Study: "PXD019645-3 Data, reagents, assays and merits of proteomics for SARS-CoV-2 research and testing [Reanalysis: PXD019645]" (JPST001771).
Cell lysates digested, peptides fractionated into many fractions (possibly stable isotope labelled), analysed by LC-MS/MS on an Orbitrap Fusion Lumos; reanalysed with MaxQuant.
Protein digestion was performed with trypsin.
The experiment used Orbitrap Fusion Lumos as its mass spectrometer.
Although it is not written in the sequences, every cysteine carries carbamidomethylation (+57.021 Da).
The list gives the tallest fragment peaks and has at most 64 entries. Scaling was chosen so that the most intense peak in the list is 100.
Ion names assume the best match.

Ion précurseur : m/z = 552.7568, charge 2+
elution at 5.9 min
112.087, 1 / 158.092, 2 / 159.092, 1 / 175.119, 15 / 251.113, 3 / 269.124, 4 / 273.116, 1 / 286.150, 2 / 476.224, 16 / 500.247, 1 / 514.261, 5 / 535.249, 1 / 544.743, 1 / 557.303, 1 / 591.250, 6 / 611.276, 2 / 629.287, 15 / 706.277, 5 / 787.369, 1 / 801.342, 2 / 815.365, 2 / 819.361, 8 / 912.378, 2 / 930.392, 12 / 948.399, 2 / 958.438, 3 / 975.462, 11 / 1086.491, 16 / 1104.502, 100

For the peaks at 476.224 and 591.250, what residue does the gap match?
The peaks are 115.026 apart, matching aspartate (D) with residue mass 115.027.

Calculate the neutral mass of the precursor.
Neutral mass = 2 × (m/z − 1.00728) = 1103.499 Da.

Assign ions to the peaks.
175.119 is y1; 476.224 is y3; 591.250 is y4; 706.277 is y5; 819.361 is y6; 975.462 is y7; 286.150 is b2; 514.261 is b4; 629.287 is b5; 815.365 is b6; 930.392 is b7; 158.092 is y1-NH3; 273.116 is y2-NH3; 958.438 is y7-NH3; 269.124 is b2-NH3; 611.276 is b5-H2O; 912.378 is b7-H2O; 787.369 is a6; 1104.502 is p; 500.247 is internal RLDD; 112.087 is R-NH3 immonium; 159.092 is W immonium

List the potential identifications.
ERLDDWDR - 99%

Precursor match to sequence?
The expected m/z is 552.7571, making the error -0.5 ppm.

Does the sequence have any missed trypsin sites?
After R2; 1 in total.

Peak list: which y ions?
y1, y3, y4, y5, y6 and y7.

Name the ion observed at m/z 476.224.
The identity of the m/z 476.224 peak is y3: the last 3 residues (WDR), charge 1+.